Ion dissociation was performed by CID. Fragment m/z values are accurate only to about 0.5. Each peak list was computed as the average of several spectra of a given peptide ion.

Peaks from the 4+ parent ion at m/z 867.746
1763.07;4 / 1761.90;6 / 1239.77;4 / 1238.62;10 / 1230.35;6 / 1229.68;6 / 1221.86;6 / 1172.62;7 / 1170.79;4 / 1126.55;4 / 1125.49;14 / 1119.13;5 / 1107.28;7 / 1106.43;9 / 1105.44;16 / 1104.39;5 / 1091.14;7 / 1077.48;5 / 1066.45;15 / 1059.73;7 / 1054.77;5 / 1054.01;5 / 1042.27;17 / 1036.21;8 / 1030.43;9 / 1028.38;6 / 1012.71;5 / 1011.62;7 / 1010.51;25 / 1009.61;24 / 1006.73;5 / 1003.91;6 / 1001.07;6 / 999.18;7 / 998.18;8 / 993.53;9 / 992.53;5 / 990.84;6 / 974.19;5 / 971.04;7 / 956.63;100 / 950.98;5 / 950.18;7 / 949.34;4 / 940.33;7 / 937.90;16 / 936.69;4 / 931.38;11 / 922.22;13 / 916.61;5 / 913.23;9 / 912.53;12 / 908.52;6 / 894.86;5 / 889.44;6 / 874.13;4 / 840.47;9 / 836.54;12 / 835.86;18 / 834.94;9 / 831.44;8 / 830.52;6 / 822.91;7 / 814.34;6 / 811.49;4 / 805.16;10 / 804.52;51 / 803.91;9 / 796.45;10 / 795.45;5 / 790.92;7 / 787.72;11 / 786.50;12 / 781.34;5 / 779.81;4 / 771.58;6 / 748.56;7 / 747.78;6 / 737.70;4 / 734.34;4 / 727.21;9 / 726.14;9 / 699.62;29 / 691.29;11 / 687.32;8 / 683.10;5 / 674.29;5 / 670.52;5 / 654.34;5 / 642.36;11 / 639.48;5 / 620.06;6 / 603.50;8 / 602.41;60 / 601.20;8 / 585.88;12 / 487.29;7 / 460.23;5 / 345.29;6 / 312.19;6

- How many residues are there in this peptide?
  28 amino acid residues.

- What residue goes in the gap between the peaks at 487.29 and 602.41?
  The match is aspartate (D): gap 115.12, residue mass 115.03.

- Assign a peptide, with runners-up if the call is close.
  [TMT6plex]-LGSDPNK[TMT6plex]INPLVPVDLVIDHSVQVDVAR
Conf.: almost certain, 99%

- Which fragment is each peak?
  956.63 [y24+++], 602.41 [b4], 804.52 [b11++], 699.62 [b9++ or b5], 1010.51 [y9], 1009.61 [b15++], 1042.27 [b25+++], 1066.45 [b16++], 1125.49 [y10], 585.88 [b7++], 786.50 [y7], 931.38 [y17++], 642.36 [b8++], 691.29 [y19+++], 796.45 [b6-NH3], 1238.62 [y11], 993.53 [y9-NH3], 726.14 [y13++], 687.32 [y6], 603.50 [b4 13C], 1011.62 [y9 13C], 487.29 [b3], 345.29 [y3], 1761.90 [y16], 992.53 [y9-H2O], 460.23 [y4], 1763.07 [y16 13C], 1126.55 [y10 13C], 1239.77 [y11 13C], 1170.79 [b7]